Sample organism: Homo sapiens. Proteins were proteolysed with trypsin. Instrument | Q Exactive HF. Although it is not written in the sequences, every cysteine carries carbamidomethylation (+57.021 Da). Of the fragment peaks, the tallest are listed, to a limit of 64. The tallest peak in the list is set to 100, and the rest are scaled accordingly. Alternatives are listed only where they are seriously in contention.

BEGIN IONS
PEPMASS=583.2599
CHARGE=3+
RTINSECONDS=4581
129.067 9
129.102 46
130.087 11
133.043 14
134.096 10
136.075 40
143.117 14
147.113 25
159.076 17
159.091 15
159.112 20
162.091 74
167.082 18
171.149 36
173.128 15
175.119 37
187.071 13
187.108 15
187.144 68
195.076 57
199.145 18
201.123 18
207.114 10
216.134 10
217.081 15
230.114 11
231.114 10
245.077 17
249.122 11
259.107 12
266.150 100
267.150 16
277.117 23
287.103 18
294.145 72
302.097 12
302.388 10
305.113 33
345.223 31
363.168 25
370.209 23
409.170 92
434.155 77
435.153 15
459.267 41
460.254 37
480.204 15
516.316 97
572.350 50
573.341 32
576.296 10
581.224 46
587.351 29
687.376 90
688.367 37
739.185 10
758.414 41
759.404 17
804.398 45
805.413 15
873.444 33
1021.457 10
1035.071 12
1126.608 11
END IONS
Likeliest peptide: (+42.01)-FDEFFSEGCAPGSKK
Estimated probability: 0.90
Error: +1.1 ppm
Backbone bonds with an ion: 7 of 14
Organism: Homo sapiens
Neutral mass: 1746.758 Da
Annotation: 129.102 (y_1-H2O) | 130.087 (y_1-NH3) | 133.043 (imm(C(cam))) | 147.113 (y_1) | 162.091 (a_1) | 277.117 (a_2) | 287.103 (b_2-H2O) | 305.113 (b_2) | 370.209 (internal PGSK) | 434.155 (b_3) | 516.316 (y_5) | 581.224 (b_4) | 587.351 (y_6) | 804.398 (y_8)